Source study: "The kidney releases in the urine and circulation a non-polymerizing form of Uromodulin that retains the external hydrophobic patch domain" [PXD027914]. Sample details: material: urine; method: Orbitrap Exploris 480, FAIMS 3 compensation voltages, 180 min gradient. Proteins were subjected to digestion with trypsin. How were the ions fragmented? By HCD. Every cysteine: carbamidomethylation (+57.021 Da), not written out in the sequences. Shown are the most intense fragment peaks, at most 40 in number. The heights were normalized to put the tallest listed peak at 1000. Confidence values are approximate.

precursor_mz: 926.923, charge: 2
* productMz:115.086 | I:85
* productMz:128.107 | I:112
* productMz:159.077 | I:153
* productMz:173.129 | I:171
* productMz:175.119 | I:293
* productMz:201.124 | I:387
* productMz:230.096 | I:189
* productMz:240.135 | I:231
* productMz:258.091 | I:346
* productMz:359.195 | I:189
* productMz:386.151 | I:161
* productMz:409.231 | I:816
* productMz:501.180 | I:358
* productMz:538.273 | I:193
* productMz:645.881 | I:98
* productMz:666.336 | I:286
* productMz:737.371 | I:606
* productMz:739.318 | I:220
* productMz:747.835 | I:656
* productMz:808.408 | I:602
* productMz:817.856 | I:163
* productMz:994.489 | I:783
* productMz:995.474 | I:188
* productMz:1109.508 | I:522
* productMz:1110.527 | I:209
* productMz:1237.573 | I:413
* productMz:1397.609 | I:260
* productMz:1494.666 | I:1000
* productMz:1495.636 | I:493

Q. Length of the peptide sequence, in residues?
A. Residue count: 16.

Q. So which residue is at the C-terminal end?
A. Residue: arginine (R).

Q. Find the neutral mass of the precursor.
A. 1851.831 Da. Working: subtract the proton mass 1.00728 from the m/z, then multiply by 2.

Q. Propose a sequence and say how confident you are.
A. VTGTPCQDWAAQEPHR (confidence 0.99)

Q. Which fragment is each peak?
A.
- 1494.666: y12
- 409.231: y3
- 994.489: y8
- 747.835: y12^2+
- 737.371: y6
- 808.408: y7
- 1109.508: y9
- 1237.573: y10
- 201.124: b2
- 501.180: internal-PCQD
- 258.091: internal-PC
- 175.119: y1
- 666.336: y5
- 1397.609: y11
- 240.135: b3-H2O
- 739.318: y12-NH3^2+
- 538.273: y4
- 230.096: internal-PC-CO
- 359.195: b4
- 173.129: a2
- 817.856: y14-H2O^2+
- 386.151: internal-PCQ
- 159.077: internal-TG

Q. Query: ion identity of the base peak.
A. The peak at m/z 1494.666 is the ion y12, which here means the last 12 residues (PCQDWAAQEPHR), charge 1+.